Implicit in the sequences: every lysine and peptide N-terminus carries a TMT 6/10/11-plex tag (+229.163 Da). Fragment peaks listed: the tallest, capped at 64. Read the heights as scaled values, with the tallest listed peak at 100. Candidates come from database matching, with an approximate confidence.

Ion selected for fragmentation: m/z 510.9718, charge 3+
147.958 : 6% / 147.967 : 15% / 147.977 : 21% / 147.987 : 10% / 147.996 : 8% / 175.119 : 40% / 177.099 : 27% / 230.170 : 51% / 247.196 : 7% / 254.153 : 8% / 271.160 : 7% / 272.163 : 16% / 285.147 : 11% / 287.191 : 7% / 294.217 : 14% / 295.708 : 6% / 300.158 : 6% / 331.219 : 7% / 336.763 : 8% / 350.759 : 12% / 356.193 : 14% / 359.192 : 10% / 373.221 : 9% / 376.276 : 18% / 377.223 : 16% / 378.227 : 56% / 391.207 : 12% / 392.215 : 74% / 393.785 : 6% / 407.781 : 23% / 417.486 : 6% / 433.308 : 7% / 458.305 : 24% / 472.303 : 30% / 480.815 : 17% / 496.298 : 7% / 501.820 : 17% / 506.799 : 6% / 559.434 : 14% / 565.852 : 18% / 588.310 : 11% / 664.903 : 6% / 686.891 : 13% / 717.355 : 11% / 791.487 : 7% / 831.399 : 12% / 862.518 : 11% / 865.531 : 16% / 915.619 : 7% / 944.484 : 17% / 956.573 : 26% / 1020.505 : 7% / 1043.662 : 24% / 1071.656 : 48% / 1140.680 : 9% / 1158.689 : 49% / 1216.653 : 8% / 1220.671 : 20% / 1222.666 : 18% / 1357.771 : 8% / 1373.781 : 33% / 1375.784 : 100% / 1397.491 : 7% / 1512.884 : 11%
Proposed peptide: KLNEQSPTR [near certain, 99%]
Modified residues: only the fixed ones
Molecular formula: C60[13C]8H117N17[15N]2O20
Calculated mass: 1529.8931 Da
Explained intensity: 34%
Bonds covered: 7 of 8
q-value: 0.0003
Precursor neutral mass: 1529.894 Da
Stretches of unproven order: P7-T8
Assignments:
ion	m/z
y1	175.119
whole tag	230.170
b1²⁺	294.217
b2²⁺	350.759
y3-NH3	356.193
y3	373.221
b3²⁺	407.781
b4²⁺	472.303
a1	559.434
y5	588.310
y6	717.355
y7	831.399
y8	944.484
a5	1043.662
b5	1071.656
b6-H2O	1140.680
b6	1158.689

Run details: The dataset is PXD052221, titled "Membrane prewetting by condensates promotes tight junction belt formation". Sample species: Canis lupus familiaris. Experimental condition: strain: MDCK-II. Enzyme: trypsin. Instrument used: Orbitrap Fusion Lumos.